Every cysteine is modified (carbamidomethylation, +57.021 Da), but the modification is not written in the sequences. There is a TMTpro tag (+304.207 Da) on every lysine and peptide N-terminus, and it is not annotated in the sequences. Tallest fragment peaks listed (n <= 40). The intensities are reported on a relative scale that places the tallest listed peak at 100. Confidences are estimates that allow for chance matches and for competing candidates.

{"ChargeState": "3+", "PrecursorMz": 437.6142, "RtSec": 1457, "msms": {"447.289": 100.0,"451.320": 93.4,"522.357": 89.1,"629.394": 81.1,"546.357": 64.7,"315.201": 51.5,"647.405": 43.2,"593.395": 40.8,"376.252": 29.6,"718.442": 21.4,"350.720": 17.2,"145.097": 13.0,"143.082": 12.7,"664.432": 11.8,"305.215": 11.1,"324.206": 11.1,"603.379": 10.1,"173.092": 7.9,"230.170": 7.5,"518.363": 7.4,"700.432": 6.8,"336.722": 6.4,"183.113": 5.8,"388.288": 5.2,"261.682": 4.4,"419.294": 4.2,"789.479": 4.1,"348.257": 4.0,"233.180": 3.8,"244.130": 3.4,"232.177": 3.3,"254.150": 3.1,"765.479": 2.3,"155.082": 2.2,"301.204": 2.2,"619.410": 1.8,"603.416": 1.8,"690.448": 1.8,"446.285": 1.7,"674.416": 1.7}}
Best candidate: AAVTAAAK
ID confidence: 0.99
Mods: only the fixed ones; Chemical formula: C46[13C]14H105N11[15N]4O16; Share of listed intensity explained: 85%; Bonds covered: 7 of 7; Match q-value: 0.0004; Protein match: Receptor expression-enhancing protein 2 (Reep2, Q8VCD6); Neutral mass: 1309.821 Da; Cleavage: one end was not made by the enzyme
Marked peaks:
- y1+, 451.320
- y2+, 522.357
- y2++, 261.682
- y3+, 593.395
- y4+, 664.432
- y5+, 765.479
- b1+, 376.252
- b2+, 447.289
- b3+, 546.357
- b4+, 647.405
- b5+, 718.442
- b6+, 789.479
- y4-NH3++, 324.206
- b4-H2O+, 629.394
- b5-H2O+, 700.432
- a1+, 348.257
- a2+, 419.294
- a3+, 518.363
- a4+, 619.410
- a5+, 690.448
- int(AA), 143.082
- int(TA-CO), 145.097
- int(TA-H2O), 155.082
- int(TA), 173.092
- int(TAA), 244.130
- cleaved tag, 305.215

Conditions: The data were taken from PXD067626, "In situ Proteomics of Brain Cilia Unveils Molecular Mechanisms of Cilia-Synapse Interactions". In terms of species, the sample is from Mus musculus. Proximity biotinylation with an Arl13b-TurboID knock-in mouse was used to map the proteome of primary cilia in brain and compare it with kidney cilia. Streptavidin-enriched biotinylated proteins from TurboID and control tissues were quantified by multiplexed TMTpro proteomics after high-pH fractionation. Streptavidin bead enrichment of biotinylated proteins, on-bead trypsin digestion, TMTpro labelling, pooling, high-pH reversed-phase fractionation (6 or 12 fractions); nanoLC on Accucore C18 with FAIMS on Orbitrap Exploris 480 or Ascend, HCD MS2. enzyme=trypsin. Peptides were fragmented with HCD.